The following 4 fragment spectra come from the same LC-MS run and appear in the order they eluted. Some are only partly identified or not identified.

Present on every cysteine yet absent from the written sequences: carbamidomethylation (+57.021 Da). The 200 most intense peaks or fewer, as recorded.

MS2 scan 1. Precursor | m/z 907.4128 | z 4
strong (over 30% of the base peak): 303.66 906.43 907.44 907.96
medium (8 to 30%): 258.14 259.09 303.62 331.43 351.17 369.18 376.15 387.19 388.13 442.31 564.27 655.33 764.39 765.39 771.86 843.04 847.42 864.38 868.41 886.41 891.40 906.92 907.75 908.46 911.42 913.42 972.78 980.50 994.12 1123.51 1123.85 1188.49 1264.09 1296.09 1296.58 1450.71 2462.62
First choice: EKEEEELFPESERPEMLSEQEHM[Oxidation]SISGSSAR picked at isotope +3
Chance of being right: 0.55
Other contenders: none in contention
Precursor neutral mass: 3625.622 Da (M+3 peak)
Ions assigned: 564.27 [y6], 764.39 [y8], 911.42 [y9], 258.14 [b2], 387.19 [b3], 847.42 [y9-CH4SO], 369.18 [b3-H2O], 388.13 [internal-EEE]

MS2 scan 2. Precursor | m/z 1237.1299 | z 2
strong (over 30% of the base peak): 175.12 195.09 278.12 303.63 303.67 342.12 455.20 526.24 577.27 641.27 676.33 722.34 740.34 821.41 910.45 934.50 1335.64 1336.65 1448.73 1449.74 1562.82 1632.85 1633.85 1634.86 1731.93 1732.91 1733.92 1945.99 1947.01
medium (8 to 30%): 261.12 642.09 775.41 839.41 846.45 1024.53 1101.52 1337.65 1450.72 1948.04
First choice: GHM[Oxidation]LADVVAIIGTQDIVFGEVDR picked at isotope +2
Chance of being right: 0.99
Other contenders: none in contention
Modifications: oxidation on M3 | Calculated mass: 2470.2526 Da | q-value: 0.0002 | Precursor neutral mass: 2472.245 Da (M+2 peak)
Ions assigned: 175.12 [y1], 722.34 [y6], 821.41 [y7], 934.50 [y8], 1335.64 [y12], 1448.73 [y13], 1632.85 [y15], 1731.93 [y16], 1945.99 [y18], 195.09 [b2], 342.12 [b3], 455.20 [b4], 526.24 [b5], 641.27 [b6], 740.34 [b7], 839.41 [b8], 910.45 [b9], 278.12 [b3-CH4SO], 577.27 [b6-CH4SO], 676.33 [b7-CH4SO], 775.41 [b8-CH4SO], 846.45 [b9-CH4SO], 1633.85 [b16-NH3], 1732.91 [b17-NH3], 1336.65 [y12+i], 1337.65 [y12+2i], 1449.74 [y13+i], 1634.86 [b16-NH3+i], 1733.92 [b17-NH3+i]

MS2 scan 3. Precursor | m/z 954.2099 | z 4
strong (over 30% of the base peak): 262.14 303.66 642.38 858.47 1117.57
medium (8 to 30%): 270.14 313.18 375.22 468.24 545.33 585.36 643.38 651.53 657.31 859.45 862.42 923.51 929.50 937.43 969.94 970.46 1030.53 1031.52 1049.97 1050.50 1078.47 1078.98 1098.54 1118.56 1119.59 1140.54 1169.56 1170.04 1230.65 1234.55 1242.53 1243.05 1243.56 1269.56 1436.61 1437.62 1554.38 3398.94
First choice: GPEQEECEGLLQQWREEGLSQVLSTASEGPLIDK picked at isotope +1
Chance of being right: 0.70
Other contenders: GPEQEECEGLLQQWREEGLSQ[Deamidated]VLSTASEGPLIDK (confidence 0.15)
Deamidation and a 13C precursor both add about 1 Da.
Precursor neutral mass: 3812.810 Da (M+1 peak)
Ions assigned (best match): 262.14 [y2], 375.22 [y3], 585.36 [y5], 642.38 [y6], 858.47 [y8], 929.50 [y9], 1030.53 [y10], 1117.57 [y11], 1230.65 [y12], 1242.53 [b11], 1049.97 [b17^2], 1078.47 [b18^2], 313.18 [y6-NH3^2], 643.38 [y6+i], 1118.56 [y11+i]

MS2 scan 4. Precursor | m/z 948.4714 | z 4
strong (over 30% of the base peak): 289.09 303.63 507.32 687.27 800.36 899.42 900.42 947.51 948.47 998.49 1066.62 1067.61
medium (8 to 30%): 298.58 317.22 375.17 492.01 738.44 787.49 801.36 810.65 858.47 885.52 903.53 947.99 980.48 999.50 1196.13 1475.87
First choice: HTFGEDLVVCQ[Deamidated]IGM[Oxidation]SSYEFPPALKPPEDLVVLGK picked at isotope +1
Chance of being right: 0.30
Other contenders: HTFGEDLVVCQIGM[Oxidation]SSYEFPPALKPPEDLVVLGK picked at isotope +2 (confidence 0.25)
Deamidation and a 13C precursor both add about 1 Da.
Precursor neutral mass: 3789.856 Da (M+1 peak)
Ions assigned (best match): 317.22 [y3], 1066.62 [y10], 1475.87 [y14], 738.44 [y14^2], 687.27 [b6], 800.36 [b7], 899.42 [b8], 998.49 [b9], 980.48 [b9-H2O], 507.32 [internal-PPALK], 801.36 [b7+i], 900.42 [b8+i], 999.50 [b9+i], 1067.61 [y10+i]

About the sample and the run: The study's record names Caenorhabditis elegans and Homo sapiens. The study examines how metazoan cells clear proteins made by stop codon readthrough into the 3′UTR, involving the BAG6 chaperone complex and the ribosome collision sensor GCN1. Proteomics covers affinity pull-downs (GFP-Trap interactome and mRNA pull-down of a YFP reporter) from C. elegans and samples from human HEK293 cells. Proteolytic enzyme: trypsin. Fragment spectra were generated by HCD and measured on Q Exactive HF.